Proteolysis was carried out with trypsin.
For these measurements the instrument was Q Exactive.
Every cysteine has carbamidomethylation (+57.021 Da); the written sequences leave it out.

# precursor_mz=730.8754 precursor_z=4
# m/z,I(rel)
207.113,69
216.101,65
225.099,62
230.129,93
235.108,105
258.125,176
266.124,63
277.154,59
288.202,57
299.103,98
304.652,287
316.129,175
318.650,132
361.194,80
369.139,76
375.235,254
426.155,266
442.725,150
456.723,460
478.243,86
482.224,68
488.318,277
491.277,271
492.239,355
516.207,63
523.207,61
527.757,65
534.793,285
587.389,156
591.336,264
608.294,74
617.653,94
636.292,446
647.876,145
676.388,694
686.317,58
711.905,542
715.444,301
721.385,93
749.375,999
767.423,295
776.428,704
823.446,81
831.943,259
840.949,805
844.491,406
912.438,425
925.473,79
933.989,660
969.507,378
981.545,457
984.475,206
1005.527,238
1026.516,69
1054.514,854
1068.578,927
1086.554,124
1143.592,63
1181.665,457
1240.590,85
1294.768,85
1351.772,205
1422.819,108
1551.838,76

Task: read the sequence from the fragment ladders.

For the precursor at m/z 730.8754 in charge state 4+, the neutral mass is 2919.472 Da.

Start at 19.018 (water plus a proton) and follow the y series from the C-terminus:
y2 288.202: +269.184 = a gap (could be L/I + R, in either order)
y3 375.235: +87.033 = S
y4 488.318: +113.083 = L/I
y5 587.389: +99.071 = V
y6 715.444: +128.055 = Q
y7 844.491: +129.047 = E
y8 981.545: +137.054 = H
y9 1068.578: +87.033 = S
y10 1181.665: +113.087 = L/I
y12 1351.772: +170.107 = a gap (could be A + V, or G + L/I, in either order)
y14 1551.838: +200.066 = a gap (could be A + E, in either order)
How far from the last y ion to MH+? 1368.64 = a gap, not read here

With a proton (1.007) as the starting point, the b ladder from the N-terminus reads:
b ion 266.124: +265.117 = a gap (could be H + Q, in either order)
b ion 426.155: +160.031 = C(+57.02)
b ion 523.207: +97.052 = P
b ion 636.292: +113.085 = L/I
b ion 749.375: +113.083 = L/I
b ion 912.438: +163.063 = Y
b ion 1054.514: +142.076 = maybe A + A
b ion 1240.590: +186.076 = W

b 1240.590 plus y 1551.838 differs from the neutral mass plus two protons by 129.06 = E

Result: (265.117 Da)CPLLY(142.076 Da)WE(200.066 Da)(170.107 Da)LSHEQVLS(269.184 Da), incomplete where a mass is shown. L is written for L/I.

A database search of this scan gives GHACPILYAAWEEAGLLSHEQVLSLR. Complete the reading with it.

The gap of 265.117 is GHA, calculated 265.117.
The gap of 142.076 is AA, calculated 142.074.
The gap of 200.066 is EA, calculated 200.080.
The gap of 170.107 is GL, calculated 170.106.
The gap of 269.184 is LR, calculated 269.185.
Its calculated mass is 2919.470 Da, and the precursor gives 2919.472.

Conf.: very high, 99%
Fragment ions: 288.202 = y2; 375.235 = y3; 488.318 = y4; 587.389 = y5; 715.444 = y6; 844.491 = y7; 981.545 = y8; 491.277 = y8^2; 1068.578 = y9; 534.793 = y9^2; 1181.665 = y10; 591.336 = y10^2; 647.876 = y11^2; 1351.772 = y12; 676.388 = y12^2; 711.905 = y13^2; 1551.838 = y14; 776.428 = y14^2; 840.949 = y15^2; 933.989 = y16^2; 969.507 = y17^2; 1086.554 = y19^2; 266.124 = b3; 426.155 = b4; 523.207 = b5; 636.292 = b6; 318.650 = b6^2; 749.375 = b7; 912.438 = b8; 456.723 = b8^2; 492.239 = b9^2; 1054.514 = b10; 527.757 = b10^2; 1240.590 = b11; 767.423 = y14-H2O^2; 831.943 = y15-H2O^2; 925.473 = y16-NH3^2; 608.294 = a6; 721.385 = a7; 1026.516 = a10; 207.113 = int YA-CO; 225.099 = int SH; 230.129 = int AW-CO; 235.108 = int YA; 258.125 = int AW; 277.154 = int LY; 316.129 = int WE; 516.207 = int AWEE